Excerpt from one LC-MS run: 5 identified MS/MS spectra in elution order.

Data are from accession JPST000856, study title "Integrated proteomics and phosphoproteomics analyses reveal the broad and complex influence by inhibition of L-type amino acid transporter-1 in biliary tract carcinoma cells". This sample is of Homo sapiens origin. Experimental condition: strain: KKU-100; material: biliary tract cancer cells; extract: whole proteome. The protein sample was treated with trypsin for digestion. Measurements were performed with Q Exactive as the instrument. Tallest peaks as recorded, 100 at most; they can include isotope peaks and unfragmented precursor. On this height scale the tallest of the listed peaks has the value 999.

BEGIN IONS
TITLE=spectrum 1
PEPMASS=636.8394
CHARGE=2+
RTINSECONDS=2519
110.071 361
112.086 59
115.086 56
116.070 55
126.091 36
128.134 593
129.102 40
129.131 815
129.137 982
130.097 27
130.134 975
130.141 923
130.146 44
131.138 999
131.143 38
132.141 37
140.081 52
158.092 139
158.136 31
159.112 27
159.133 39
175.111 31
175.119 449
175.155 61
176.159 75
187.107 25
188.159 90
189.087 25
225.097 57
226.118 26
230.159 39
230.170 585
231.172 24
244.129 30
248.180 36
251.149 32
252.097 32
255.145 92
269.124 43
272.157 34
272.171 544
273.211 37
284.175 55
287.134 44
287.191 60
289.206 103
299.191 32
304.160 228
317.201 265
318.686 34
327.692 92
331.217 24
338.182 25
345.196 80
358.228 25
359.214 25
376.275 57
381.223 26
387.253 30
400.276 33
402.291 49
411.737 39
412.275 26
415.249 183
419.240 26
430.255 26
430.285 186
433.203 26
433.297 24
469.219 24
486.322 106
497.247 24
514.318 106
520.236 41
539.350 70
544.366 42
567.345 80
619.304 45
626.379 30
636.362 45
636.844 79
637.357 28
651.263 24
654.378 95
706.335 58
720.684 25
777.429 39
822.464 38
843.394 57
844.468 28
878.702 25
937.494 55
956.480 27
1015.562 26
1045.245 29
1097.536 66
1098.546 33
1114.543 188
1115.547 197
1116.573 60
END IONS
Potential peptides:
* (tmt)-SLHSVSEER: 99%
Intensity explained: 71%
Observed mass: 1271.664 Da
Residues the ladder does not order: none
Identified fragments: reporter ion 131.138 | reporter ion 129.137 | reporter ion 130.134 | reporter ion 130.141 | reporter ion 129.131 | reporter ion 128.134 | cleaved tag 230.170 | y1 175.119 | imm(H) 110.071 | b1 317.201 | y2 304.160 | b2 430.285 | y1-17 158.092 | a1 289.206 | b4 654.378 | b4(2+) 327.692 | b3 567.345 | parent(2+) 636.844 | a3 539.350 | imm(R-17) 112.086 | y6 706.335 | y7 843.394 | a2 402.291 | y5 619.304 | reporter ion 130.146 | y2-17 287.134 | y4 520.236 | b6-18(2+) 411.737 | reporter ion 131.143 | b6-18 822.464 | reporter ion isotope 132.141 | b4-18(2+) 318.686 | a4 626.379 | y8 956.480 | y3 433.203 | b2-18 412.275 | LHS internal 338.182 | cleaved tag isotope 231.172

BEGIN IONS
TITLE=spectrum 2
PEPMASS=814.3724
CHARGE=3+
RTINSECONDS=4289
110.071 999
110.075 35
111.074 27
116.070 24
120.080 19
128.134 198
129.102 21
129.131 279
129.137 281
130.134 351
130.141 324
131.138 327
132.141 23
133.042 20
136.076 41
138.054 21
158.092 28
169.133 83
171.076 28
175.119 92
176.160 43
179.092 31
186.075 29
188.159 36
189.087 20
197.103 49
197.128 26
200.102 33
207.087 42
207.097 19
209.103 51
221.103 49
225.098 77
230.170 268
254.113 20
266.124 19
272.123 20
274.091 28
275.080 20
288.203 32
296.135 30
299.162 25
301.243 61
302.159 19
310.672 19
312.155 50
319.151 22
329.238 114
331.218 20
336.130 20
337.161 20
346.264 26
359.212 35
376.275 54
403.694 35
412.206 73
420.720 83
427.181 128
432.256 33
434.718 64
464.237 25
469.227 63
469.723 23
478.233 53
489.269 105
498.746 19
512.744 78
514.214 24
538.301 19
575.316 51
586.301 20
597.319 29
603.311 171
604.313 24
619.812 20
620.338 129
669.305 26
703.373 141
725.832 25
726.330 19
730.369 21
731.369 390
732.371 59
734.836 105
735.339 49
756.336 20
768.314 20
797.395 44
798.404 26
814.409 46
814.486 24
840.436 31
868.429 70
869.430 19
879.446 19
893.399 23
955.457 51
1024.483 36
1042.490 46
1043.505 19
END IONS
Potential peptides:
* (tmt)-VC(cam)NQHSSPVDDIESHAQTST: 90%
Intensity explained: 79%
Observed mass: 2440.095 Da
Residues the ladder does not order: P8-V9, I12-T18, S19-T20
Identified fragments: imm(H) 110.071 | b4 731.369 | reporter ion 130.134 | reporter ion 131.138 | reporter ion 130.141 | reporter ion 129.137 | reporter ion 129.131 | cleaved tag 230.170 | reporter ion 128.134 | b3 603.311 | a4 703.373 | PVDD internal 427.181 | b1 329.238 | b2 489.269 | b11(2+) 734.836 | PV-28 internal 169.133 | b7-18(2+) 512.744 | HS internal 225.098 | b5 868.429 | b5(2+) 434.718 | b6-18(2+) 469.227 | a1 301.243 | b4 isotope 732.371 | b6(2+) 478.233 | b6 955.457 | a3 575.316 | HA internal 209.103 | PVD internal 312.155 | HS-28 internal 197.103 | b11(2+) isotope 735.339 | b7 1042.490 | HS-18 internal 207.087 | b7-18 1024.483 | AQ internal 200.102 | a5 840.436 | SHA internal 296.135 | imm(H) isotope 111.074 | PV internal 197.128 | PVDDIE internal 669.305 | b11-18(2+) 725.832 | b3 isotope 604.313 | reporter ion isotope 132.141 | b6-17(2+) 469.723 | b9(2+) 619.812 | C(cam)N internal 275.080 | SSP internal 272.123 | HAQ internal 337.161 | y2-18 189.087 | imm(C(cam)) 133.042 | SSP-18 internal 254.113 | QH internal 266.124 | b5 isotope 869.430 | b11-18(2+) isotope 726.330 | y2 207.097

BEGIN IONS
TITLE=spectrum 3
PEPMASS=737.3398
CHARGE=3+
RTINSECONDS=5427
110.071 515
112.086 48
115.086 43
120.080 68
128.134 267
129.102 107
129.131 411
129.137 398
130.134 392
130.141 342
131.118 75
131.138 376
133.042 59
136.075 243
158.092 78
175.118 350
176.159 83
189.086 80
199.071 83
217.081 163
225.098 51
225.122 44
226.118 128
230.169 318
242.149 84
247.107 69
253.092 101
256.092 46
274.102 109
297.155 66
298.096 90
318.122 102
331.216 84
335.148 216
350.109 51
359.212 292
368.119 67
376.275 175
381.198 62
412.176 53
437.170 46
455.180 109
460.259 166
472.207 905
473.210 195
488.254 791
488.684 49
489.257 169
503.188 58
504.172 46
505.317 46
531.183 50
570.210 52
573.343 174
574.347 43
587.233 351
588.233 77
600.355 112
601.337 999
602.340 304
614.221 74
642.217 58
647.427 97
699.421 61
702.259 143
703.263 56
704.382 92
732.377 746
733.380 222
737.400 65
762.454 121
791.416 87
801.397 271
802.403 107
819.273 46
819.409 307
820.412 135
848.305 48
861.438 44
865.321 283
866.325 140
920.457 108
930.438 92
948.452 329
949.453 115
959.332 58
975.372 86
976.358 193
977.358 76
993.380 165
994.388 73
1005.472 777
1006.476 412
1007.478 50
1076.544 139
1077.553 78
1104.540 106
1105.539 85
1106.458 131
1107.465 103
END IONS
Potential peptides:
* (tmt)-EELMSEGVIQYDDHC(cam)R: 99%
Intensity explained: 89%
Observed mass: 2208.998 Da
Residues the ladder does not order: none
Identified fragments: b3 601.337 | y3 472.207 | b2 488.254 | b7 1005.472 | b4 732.377 | imm(H) 110.071 | b7 isotope 1006.476 | reporter ion 129.131 | reporter ion 129.137 | reporter ion 130.134 | reporter ion 131.138 | y4 587.233 | y1 175.118 | reporter ion 130.141 | b6 948.452 | cleaved tag 230.169 | b5 819.409 | b3 isotope 602.340 | b1 359.212 | y6 865.321 | b5-18 801.397 | reporter ion 128.134 | imm(Y) 136.075 | b4 isotope 733.380 | y2 335.148 | y3 isotope 473.210 | y7-17 976.358 | a3 573.343 | b2 isotope 489.257 | a2 460.259 | y7 993.380 | SE internal 217.081 | y5 702.259 | y6 isotope 866.325 | a8 1076.544 | b5 isotope 820.412 | y8 1106.458 | b6 isotope 949.453 | y3-17 455.180 | SEG internal 274.102 | a6 920.457 | b5-18 isotope 802.403 | b8 1104.540 | y8 isotope 1107.465 | y2-17 318.122 | DH internal 253.092 | a4 704.382 | b6-18 930.438 | HC(cam) internal 298.096 | a5 791.416 | y7-18 975.372 | b8 isotope 1105.539 | IQ internal 242.149 | a1 331.216 | SE-18 internal 199.071 | SE-28 internal 189.086 | y1-17 158.092 | a8 isotope 1077.553 | y4 isotope 588.233 | y7-17 isotope 977.358 | y7 isotope 994.388 | DDH internal 368.119 | imm(C(cam)) 133.042 | y5 isotope 703.263 | y4-17 570.210 | DH-28 internal 225.098 | YDDH internal 531.183 | b7 2nd isotope 1007.478 | y7-17(2+) 488.684 | imm(R-17) 112.086 | SEG-18 internal 256.092 | a3 isotope 574.347

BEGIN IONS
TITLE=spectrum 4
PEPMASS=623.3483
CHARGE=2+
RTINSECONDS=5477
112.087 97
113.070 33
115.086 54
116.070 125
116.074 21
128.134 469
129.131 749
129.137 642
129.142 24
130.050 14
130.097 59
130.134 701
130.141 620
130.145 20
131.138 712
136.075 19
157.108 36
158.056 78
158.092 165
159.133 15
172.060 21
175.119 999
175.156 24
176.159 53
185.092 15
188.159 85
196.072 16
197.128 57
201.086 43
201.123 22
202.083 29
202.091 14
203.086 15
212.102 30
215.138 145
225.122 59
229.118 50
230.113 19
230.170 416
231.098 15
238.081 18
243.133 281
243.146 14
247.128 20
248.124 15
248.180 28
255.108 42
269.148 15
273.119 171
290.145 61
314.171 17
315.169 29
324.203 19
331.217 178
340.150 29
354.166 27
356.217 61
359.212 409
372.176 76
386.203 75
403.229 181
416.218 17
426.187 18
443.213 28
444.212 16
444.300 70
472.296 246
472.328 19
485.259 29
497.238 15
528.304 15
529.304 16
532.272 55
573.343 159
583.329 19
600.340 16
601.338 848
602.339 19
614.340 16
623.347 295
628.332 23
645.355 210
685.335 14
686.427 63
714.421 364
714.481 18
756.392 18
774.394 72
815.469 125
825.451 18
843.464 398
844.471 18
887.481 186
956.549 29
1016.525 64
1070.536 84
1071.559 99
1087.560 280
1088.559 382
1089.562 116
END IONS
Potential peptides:
* (tmt)-ELELELDR: 99%
Intensity explained: 82%
Observed mass: 1244.682 Da
Residues the ladder does not order: none
Identified fragments: y1 175.119 | b3 601.338 | reporter ion 129.131 | reporter ion 131.138 | reporter ion 130.134 | reporter ion 129.137 | reporter ion 130.141 | reporter ion 128.134 | cleaved tag 230.170 | b1 359.212 | b5 843.464 | b4 714.421 | parent(2+) 623.347 | LE internal 243.133 | b2 472.296 | y5 645.355 | y7 887.481 | y3 403.229 | a1 331.217 | y2-17 273.119 | y1-17 158.092 | a3 573.343 | LE-28 internal 215.138 | a5 815.469 | imm(R-17) 112.087 | ELE internal 372.176 | y3-17 386.203 | y6 774.394 | a2 444.300 | a4 686.427 | y2 290.145 | LEL internal 356.217 | LE-18 internal 225.122 | y4 532.272 | LD internal 229.118 | y1-18 157.108 | b6 956.549 | LELE internal 485.259 | ELE-18 internal 354.166 | reporter ion 129.142 | y5-17 628.332 | LD-28 internal 201.123 | reporter ion 130.145 | b3 isotope 602.339 | b3-18 583.329 | b5-18 825.451 | b5 isotope 844.471 | y6-18 756.392 | parent-18(2+) 614.340

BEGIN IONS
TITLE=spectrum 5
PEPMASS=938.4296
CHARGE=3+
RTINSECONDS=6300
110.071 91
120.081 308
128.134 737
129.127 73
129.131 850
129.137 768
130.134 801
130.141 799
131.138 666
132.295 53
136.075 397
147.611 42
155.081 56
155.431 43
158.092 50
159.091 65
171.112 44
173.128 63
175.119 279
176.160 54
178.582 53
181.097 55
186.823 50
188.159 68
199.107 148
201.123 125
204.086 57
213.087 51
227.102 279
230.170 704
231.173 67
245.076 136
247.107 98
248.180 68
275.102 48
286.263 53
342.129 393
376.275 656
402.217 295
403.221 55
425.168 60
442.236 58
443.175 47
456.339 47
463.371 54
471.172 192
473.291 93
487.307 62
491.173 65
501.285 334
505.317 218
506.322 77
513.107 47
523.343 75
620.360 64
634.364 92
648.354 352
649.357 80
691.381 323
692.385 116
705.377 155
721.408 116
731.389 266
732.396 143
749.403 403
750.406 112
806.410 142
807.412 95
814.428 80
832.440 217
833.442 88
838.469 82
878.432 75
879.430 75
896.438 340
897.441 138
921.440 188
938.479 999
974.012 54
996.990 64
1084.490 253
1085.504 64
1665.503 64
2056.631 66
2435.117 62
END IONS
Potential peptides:
* (tmt)-GDVFTM(ox)PEDEYTVYDDGEEK(tmt): 99%
Intensity explained: 79%
Observed mass: 2812.267 Da
Residues the ladder does not order: G1-D2, P7-V13
Identified fragments: reporter ion 129.131 | reporter ion 130.134 | reporter ion 130.141 | reporter ion 129.137 | reporter ion 128.134 | cleaved tag 230.170 | reporter ion 131.138 | y1 376.275 | b5 749.403 | imm(Y) 136.075 | PED internal 342.129 | b4 648.354 | b6 896.438 | b3 501.285 | y4 691.381 | imm(F) 120.081 | b2 402.217 | PE internal 227.102 | b5-18 731.389 | y7 1084.490 | y2 505.317 | b6-64 832.440 | PEDE internal 471.172 | y6 921.440 | PE-28 internal 199.107 | b5-18 isotope 732.396 | y5 806.410 | b6 isotope 897.441 | ED internal 245.076 | TV internal 201.123 | y4 isotope 692.385 | a5 721.408 | b5 isotope 750.406 | y5 isotope 807.412 | a3 473.291 | y3 634.364 | b6-64 isotope 833.442 | b4 isotope 649.357 | y2 isotope 506.322 | b6-18 isotope 879.430 | b6-18 878.432 | reporter ion 129.127 | cleaved tag isotope 231.173 | a4 620.360 | TV-28 internal 173.128 | y2-18 487.307 | b2 isotope 403.221